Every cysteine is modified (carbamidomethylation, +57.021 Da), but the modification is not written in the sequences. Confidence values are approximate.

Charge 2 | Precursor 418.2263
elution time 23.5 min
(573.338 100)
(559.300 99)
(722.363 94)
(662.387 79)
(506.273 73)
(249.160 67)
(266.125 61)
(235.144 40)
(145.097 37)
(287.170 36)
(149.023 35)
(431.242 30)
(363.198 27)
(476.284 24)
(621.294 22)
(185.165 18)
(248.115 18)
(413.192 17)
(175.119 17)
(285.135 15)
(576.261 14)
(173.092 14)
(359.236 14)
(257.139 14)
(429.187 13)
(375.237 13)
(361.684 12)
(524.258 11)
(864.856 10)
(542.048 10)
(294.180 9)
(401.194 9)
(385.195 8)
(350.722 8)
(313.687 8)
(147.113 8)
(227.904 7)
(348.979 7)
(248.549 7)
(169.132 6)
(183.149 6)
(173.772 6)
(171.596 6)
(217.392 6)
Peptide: LYGAHFK
Estimated confidence: highly likely
Next best: none in contention
Modifications: none
Chemical formula: C41H58N10O9
Theoretical neutral mass: 834.4388 Da
Share of listed intensity explained: 37%
Fragment matches: 147.11 [y1]; 249.16 [a2]; 266.13 [internal-GAH]; 294.18 [y2]; 361.68 [y6^2]; 413.19 [internal-GAHF]; 429.19 [internal-YGAH]; 431.24 [y3]; 524.26 [b5-H2O]; 559.30 [y5]; 722.36 [y6]

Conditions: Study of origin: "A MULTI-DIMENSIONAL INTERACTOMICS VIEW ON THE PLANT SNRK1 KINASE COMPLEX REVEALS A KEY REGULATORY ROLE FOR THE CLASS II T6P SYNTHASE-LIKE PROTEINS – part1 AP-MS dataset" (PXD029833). The sample comes from Arabidopsis thaliana. Proteins were digested with trypsin.